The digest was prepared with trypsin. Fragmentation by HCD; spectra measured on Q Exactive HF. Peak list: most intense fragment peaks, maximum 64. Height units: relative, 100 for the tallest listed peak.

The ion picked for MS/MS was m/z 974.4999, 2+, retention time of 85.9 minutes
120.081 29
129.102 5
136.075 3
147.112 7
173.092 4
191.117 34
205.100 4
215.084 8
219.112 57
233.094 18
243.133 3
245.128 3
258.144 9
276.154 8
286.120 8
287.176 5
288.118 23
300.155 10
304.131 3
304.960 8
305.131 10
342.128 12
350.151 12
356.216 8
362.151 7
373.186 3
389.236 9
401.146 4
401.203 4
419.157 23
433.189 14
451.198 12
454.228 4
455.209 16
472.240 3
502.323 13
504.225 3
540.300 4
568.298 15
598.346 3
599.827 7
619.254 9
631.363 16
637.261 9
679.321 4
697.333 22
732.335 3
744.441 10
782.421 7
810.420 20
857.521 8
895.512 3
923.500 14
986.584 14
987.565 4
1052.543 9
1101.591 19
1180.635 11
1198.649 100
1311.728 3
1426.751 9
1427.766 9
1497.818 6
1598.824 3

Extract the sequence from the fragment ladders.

The precursor m/z of 974.4999 at charge 2+ translates to a neutral mass of 1946.985 Da.

Beginning at water plus a proton (19.018), read the y ions from the C-terminus:
y1 147.112: +128.094 = K
y2 276.154: +129.042 = E
y3 389.236: +113.082 = L/I
y4 502.323: +113.087 = L/I
y5 631.363: +129.040 = E
y6 744.441: +113.078 = L/I
y7 857.521: +113.080 = L/I
y9 1101.591: +244.070 = maybe D + E, or M(+15.99) + P; order not shown
y10 1198.649: +97.058 = P
y11 1311.728: +113.079 = L/I
y12 1426.751: +115.023 = D
y14 1598.824: +172.073 = maybe A + T; order not shown
Gap between the last y ion and the whole peptide (MH+): 349.17 = a gap (residues unknown)

Stepping through the b ions from the N-terminus, beginning from a proton (1.007):
b2 219.112: +218.105 = maybe A + F; order not shown
b3 350.151: +131.039 = M
b4 451.198: +101.047 = T
b ion 637.261: +186.063 = maybe W, or A + D, or E + G; order not shown

From b 451.198, y 1426.751 and the neutral mass: 71.05 = A

These singly charged ions give only part of the sequence: <gap 218.105>MTADLP<gap 244.070>LLELLEK. I and L are not distinguished.

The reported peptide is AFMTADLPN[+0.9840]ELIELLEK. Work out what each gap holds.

The gap of 218.105 is AF, calculated 218.106.
The gap of 244.070 is N[+0.9840]E, calculated 244.070.
Peptide mass: 1946.991 Da (calculated).

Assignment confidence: near certain
Assignments: 120.081 is immonium F, 129.102 is y1-H2O+, 147.112 is y1+, 173.092 is TA internal, 191.117 is a2+, 205.100 is MT-CO internal, 215.084 is MT-H2O internal, 219.112 is b2+, 233.094 is MT internal, 243.133 is EL internal, 258.144 is y2-H2O+, 276.154 is y2+, 286.120 is MTA-H2O internal, 288.118 is TAD internal, 300.155 is ADL internal, 304.131 is MTA internal, 342.128 is PN[+0.9840]E internal, 350.151 is b3+, 356.216 is ELI internal, 389.236 is y3+, 401.203 is TADL internal, 419.157 is MTAD internal, 433.189 is b4-H2O+, 451.198 is b4+, 455.209 is LPN[+0.9840]E internal, 502.323 is y4+, 504.225 is b5-H2O+, 568.298 is PN[+0.9840]ELI internal, 599.827 is y10++, 619.254 is b6-H2O+, 631.363 is y5+, 637.261 is b6+, 697.333 is PN[+0.9840]ELIE internal, 732.335 is b7-H2O+, 744.441 is y6+, 857.521 is y7+, 986.584 is y8+, 1101.591 is y9+, 1180.635 is y10-H2O+, 1198.649 is y10+, 1311.728 is y11+, 1426.751 is y12+, 1427.766 is y12+ M+1, 1497.818 is y13+, 1598.824 is y14+